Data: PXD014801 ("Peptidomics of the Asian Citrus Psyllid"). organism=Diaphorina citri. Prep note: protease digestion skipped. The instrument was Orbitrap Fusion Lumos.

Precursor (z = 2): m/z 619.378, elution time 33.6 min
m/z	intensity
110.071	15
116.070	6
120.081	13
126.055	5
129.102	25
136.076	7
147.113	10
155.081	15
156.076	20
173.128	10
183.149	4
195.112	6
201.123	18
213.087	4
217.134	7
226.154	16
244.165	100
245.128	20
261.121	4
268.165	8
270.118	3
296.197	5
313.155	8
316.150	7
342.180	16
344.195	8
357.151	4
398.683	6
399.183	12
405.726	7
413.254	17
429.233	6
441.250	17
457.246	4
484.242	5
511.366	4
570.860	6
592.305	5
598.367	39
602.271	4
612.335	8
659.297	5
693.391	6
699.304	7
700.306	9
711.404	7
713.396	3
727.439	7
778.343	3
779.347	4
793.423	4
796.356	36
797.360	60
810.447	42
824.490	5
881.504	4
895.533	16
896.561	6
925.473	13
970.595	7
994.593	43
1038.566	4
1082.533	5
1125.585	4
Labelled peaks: 147.113: y1; 244.165: y2; 970.595: y9; 570.860: y11(2+); 155.081: b2; 268.165: b3; 484.242: b5; 612.335: b6; 711.404: b7; 824.490: b8; 895.533: b9; 994.593: b10; 129.102: y1-18; 226.154: y2-18; 693.391: b7-18
Peptide call: PGLSEKVLAVPK [very strong]
Mods: none
Theoretical neutral mass: 1236.7442 Da
Share of listed intensity explained: 34%
Backbone bonds with an ion: 10 of 11
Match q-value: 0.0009
Order not fixed by the main ion series: S4-E5